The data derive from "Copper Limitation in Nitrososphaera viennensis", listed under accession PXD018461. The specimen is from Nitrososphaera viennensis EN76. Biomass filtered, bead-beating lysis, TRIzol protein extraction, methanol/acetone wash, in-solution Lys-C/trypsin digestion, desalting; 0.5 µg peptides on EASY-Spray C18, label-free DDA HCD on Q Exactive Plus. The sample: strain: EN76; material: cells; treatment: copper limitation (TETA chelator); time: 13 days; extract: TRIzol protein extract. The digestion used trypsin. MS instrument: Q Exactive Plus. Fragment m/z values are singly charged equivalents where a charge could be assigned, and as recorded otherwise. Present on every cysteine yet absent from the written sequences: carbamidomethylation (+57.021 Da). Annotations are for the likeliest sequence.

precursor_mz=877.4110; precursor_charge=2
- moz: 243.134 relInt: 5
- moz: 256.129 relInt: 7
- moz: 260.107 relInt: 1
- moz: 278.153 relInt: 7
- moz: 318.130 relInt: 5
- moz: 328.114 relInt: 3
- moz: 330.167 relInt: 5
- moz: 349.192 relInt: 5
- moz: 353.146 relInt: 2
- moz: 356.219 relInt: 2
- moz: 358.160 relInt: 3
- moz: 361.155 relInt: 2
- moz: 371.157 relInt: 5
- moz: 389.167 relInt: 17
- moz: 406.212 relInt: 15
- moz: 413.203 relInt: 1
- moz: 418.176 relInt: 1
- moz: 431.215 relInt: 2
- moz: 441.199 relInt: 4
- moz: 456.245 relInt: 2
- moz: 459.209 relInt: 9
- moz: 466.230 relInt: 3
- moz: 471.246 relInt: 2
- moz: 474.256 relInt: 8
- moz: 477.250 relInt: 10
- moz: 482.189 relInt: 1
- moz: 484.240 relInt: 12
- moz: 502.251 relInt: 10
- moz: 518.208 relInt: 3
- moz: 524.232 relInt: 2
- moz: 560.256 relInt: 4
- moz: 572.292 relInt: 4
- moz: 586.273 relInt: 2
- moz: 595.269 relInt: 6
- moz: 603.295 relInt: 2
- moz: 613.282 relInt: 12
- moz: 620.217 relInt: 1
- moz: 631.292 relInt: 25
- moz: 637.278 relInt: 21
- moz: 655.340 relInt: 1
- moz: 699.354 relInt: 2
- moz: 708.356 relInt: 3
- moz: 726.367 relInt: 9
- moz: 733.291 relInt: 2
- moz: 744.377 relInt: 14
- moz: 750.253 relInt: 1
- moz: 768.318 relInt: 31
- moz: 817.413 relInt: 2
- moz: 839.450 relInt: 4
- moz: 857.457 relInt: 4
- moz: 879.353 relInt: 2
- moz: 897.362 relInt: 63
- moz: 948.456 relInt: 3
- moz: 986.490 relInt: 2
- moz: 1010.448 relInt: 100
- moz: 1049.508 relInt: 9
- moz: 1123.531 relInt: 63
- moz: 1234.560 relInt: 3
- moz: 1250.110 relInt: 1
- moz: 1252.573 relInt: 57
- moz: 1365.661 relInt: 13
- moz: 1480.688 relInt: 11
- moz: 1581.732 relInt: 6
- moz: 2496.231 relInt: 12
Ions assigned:
m/z 278.153: y2
m/z 349.192: y3
m/z 406.212: y4
m/z 477.250: y5
m/z 637.278: y6
m/z 768.318: y7
m/z 897.362: y8
m/z 1010.448: y9
m/z 1123.531: y10
m/z 1252.573: y11
m/z 1365.661: y12
m/z 1480.688: y13
m/z 1581.732: y14
m/z 389.167: b4
m/z 502.251: b5
m/z 631.292: b6
m/z 744.377: b7
m/z 857.457: b8
m/z 879.353: y8-H2O
m/z 1234.560: y11-H2O
m/z 256.129: b3-H2O
m/z 371.157: b4-H2O
m/z 484.240: b5-H2O
m/z 613.282: b6-H2O
m/z 726.367: b7-H2O
m/z 839.450: b8-H2O
m/z 474.256: a5
m/z 603.295: a6
m/z 243.134: int LE
m/z 260.107: int GAM
m/z 318.130: int TTD
m/z 330.167: int TDL
m/z 356.219: int LEI
m/z 358.160: int DLE
m/z 431.215: int TTDL
m/z 459.209: int TDLE
m/z 471.246: int DLEI
Top candidate: ATTDLEILEMCAGAMK (prob. 0.99)
Molecular formula: C72H124N18O26S3
Theoretical neutral mass: 1752.8096 Da
Observed mass: 1752.807 Da
Order not fixed by the main ion series: A1-T2, M15-K16